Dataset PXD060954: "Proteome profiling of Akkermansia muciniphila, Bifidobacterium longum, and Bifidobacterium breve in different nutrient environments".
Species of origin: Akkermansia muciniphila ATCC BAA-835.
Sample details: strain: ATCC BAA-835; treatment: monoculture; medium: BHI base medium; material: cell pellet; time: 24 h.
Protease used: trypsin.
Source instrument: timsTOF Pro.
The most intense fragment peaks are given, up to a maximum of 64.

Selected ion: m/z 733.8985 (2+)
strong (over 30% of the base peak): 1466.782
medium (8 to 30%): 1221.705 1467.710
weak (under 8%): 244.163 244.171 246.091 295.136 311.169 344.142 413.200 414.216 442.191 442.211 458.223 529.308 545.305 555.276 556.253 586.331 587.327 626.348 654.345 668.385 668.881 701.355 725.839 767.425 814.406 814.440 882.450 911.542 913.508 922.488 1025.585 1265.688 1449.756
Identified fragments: 244.16 -> y2, 246.09 -> b2, 311.17 -> internal NPV, 414.22 -> a4, 442.21 -> b4, 545.31 -> y5, 556.25 -> b5, 668.39 -> internal PLRPGF, 911.54 -> y8, 922.49 -> b8, 1025.59 -> y9, 1221.71 -> y11, 1466.78 -> parent
Best hit: MNPVNPLRPGFPK
P(correct): 0.99
Runners-up: none found
Elemental formula: C67H107N19O16S | Error: -2.7 ppm | Intensity explained: 69% | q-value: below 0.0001 | Protein match: Transglutaminase-like domain-containing protein (Amuc_0769, B2UQ69) | Protein's organism: Akkermansia muciniphila | Observed mass: 1465.782 Da